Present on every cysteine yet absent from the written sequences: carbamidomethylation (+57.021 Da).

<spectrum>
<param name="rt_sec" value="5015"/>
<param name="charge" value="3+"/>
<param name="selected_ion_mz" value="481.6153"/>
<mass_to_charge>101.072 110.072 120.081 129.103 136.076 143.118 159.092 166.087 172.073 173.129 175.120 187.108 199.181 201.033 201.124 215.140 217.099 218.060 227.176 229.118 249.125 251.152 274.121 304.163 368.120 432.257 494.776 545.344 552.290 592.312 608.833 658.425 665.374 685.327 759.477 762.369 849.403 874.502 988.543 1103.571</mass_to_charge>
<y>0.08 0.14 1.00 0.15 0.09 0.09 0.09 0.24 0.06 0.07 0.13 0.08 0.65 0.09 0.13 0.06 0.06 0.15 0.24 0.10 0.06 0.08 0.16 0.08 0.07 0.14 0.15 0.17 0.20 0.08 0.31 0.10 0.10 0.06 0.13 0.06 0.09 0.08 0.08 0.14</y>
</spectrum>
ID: ILLDNDTLLKER (99%)
Molecular formula: C63H111N17O21 | Monoisotopic mass: 1441.8140 Da | Backbone bonds with an ion: 11 of 11 | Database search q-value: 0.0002 | Residues the ladder does not order: none
Identified fragments: 175.120 is y1; 199.181 is a2; 201.124 is int LD-CO; 215.140 is int TL; 227.176 is b2; 229.118 is int LD; 304.163 is y2; 432.257 is y3; 494.776 is y8(2+); 545.344 is y4; 552.290 is y9(2+); 608.833 is y10(2+); 658.425 is y5; 665.374 is y11(2+); 759.477 is y6; 874.502 is y7; 988.543 is y8; 1103.571 is y9

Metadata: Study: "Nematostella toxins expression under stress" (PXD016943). The sample material stems from Nematostella vectensis. Sample details: material: whole polyps (3 females pooled); strain: North Carolina population; treatment: control (20 °C, normal conditions). The proteins had been digested by trypsin. Instrument and fragmentation method: Q Exactive, HCD.